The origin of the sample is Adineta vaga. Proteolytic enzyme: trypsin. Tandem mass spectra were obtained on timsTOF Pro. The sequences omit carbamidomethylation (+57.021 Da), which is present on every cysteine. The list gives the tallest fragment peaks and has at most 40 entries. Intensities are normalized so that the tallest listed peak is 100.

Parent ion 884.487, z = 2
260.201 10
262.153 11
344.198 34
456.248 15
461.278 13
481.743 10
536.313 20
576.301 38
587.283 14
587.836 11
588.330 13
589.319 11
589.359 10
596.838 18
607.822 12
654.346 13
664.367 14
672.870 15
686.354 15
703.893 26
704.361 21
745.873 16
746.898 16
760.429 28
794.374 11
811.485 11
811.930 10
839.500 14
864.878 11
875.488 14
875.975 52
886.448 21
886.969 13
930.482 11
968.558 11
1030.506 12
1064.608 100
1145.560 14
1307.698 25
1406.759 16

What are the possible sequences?
FTIVDQPQHIDTILK
How sure: 99%

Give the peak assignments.
1064.608 [y_9]; 875.975 [precursor-NH3++]; 576.301 [b_5]; 344.198 [b_3-H2O]; 760.429 [y_13++]; 703.893 [y_12++]; 1307.698 [y_11]; 704.361 [b_6]; 596.838 [y_10++]; 745.873 [b_13-H2O++]; 1406.759 [y_12]; 686.354 [b_6-H2O]; 456.248 [internal IVDQ]; 875.488 [precursor-H2O++]; 839.500 [y_7]; 654.346 [y_11++]; 461.278 [b_4]; 588.330 [y_10-NH3++]; 587.836 [y_10-H2O++]; 589.359 [y_5]; 260.201 [y_2]

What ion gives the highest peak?
The peak at m/z 1064.608 comes from y_9, that is, the last 9 residues (PQHIDTILK), charge 1+.

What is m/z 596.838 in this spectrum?
The peak at m/z 596.838 is the ion y_10++, which here means the last 10 residues (QPQHIDTILK), charge 2+.